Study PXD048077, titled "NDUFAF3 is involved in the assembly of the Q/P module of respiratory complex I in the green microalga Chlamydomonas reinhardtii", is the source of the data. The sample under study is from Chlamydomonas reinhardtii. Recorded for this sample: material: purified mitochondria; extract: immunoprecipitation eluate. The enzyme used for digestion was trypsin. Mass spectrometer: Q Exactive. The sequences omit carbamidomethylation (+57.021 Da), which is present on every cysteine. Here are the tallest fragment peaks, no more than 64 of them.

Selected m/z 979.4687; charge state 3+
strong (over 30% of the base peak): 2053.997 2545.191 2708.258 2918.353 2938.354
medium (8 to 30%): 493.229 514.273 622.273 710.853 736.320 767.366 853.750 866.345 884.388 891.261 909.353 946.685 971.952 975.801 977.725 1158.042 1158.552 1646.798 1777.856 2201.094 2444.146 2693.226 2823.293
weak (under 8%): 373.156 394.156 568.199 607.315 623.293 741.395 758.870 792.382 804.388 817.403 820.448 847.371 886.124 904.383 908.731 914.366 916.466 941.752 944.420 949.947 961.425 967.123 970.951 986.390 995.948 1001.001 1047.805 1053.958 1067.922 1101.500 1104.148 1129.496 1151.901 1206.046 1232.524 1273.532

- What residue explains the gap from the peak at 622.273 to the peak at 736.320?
  gap=114.047; residue=asparagine (N); residue mass=114.043

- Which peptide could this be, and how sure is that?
  LDYTENFLYMLDGGYNPQYRPNPR (prob. 0.99)

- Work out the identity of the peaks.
  2054.00 (y17) | 2708.26 (y22) | 2545.19 (y21) | 1777.86 (y15) | 2201.09 (y18) | 2444.15 (y20) | 1158.55 (y19^2+i) | 767.37 (y13^2) | 1646.80 (y14) | 2823.29 (y23) | 1158.04 (y19^2) | 493.23 (b4) | 622.27 (b5) | 866.35 (b7-NH3) | 736.32 (b6) | 514.27 (y8^2) | 970.95 (y16^2) | 1273.53 (b10-NH3)

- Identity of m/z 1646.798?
  The peak at m/z 1646.798 is y14: the last 14 residues (LDGGYNPQYRPNPR), charge 1+.